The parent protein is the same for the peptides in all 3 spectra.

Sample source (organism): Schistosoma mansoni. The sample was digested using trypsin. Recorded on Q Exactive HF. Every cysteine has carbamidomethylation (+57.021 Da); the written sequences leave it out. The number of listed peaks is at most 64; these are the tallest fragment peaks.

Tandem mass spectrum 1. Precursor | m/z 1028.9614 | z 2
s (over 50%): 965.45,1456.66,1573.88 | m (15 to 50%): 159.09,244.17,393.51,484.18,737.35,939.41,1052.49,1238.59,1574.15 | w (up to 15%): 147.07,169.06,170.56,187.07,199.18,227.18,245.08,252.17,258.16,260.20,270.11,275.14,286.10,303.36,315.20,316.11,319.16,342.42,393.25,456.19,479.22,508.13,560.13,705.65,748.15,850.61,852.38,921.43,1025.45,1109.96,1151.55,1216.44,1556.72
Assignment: EGEWVSMSVISDGSYDAPK [99%]
Interpreted peaks: 1456.66 [y14], 1238.59 [y12], 939.41 [y9], 1052.49 [y10], 159.09 [immonium W], 737.35 [y7], 244.17 [y2], 484.18 [b4-H2O], 852.38 [y8], 315.20 [y3], 1151.55 [y11], 316.11 [b3], 187.07 [b2], 169.06 [b2-H2O]

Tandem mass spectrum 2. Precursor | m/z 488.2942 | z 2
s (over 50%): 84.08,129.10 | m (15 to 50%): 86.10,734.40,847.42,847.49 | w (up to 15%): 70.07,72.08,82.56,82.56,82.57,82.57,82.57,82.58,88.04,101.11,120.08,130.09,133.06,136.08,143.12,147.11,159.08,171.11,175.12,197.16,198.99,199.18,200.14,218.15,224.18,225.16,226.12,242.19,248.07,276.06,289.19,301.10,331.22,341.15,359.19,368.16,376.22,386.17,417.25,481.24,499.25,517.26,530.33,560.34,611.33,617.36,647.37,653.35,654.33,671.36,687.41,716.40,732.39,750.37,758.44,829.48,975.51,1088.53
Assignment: KLSSALSAAK [99%]
Interpreted peaks: 84.08 [immonium K-NH3], 129.10 [y1-H2O], 734.40 [y8], 847.49 [y9], 86.10 [immonium L/I], 147.11 [y1], 130.09 [y1-NH3], 376.22 [y4], 101.11 [a1], 647.37 [y7], 218.15 [y2], 560.34 [y6], 242.19 [b2], 224.18 [b2-H2O], 359.19 [y4-NH3], 289.19 [y3], 225.16 [b2-NH3], 829.48 [b9], 716.40 [y8-H2O], 200.14 [y2-H2O], 687.41 [b7], 758.44 [b8]
Looks chimeric with: KDDSILER, 2+, precursor 488.26. Ions: 175.12 [y1], 417.25 [y3], 530.33 [y4], 617.36 [y5], 732.39 [y6], 847.42 [y7]

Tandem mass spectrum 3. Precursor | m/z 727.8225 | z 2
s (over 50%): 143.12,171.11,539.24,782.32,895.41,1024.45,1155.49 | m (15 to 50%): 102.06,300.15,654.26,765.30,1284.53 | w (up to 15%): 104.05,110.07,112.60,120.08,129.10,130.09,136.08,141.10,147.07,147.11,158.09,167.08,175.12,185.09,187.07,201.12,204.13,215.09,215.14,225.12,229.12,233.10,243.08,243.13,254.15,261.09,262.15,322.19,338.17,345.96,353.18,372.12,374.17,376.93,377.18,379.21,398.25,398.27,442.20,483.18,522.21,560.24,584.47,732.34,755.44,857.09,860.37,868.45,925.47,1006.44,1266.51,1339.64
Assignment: GLEMELQDCGFR [99%]
Interpreted peaks: 895.41 [y7], 1155.49 [y9], 1024.45 [y8], 782.32 [y6], 539.24 [y4], 143.12 [a2], 171.11 [b2], 654.26 [y5], 300.15 [b3], 765.30 [y6-NH3], 1284.53 [y10], 102.06 [immonium E], 1006.44 [y8-H2O], 261.09 [int. EM], 379.21 [y3], 175.12 [y1], 233.10 [int. EM-CO], 243.08 [int. EM-H2O], 1266.51 [y10-H2O], 120.08 [immonium F], 243.13 [int. LE], 522.21 [y4-NH3], 158.09 [y1-NH3], 322.19 [y2], 215.14 [int. LE-CO], 225.12 [int. LE-H2O], 560.24 [b5], 374.17 [int. LEM], 104.05 [immonium M]

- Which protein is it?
  Malate dehydrogenase (G4V7Z7).

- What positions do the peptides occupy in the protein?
  GLEMELQDCGFR (52-63), KLSSALSAAK (239-248), EGEWVSMSVISDGSYDAPK (263-281).

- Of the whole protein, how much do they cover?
  41/329 residues (12%).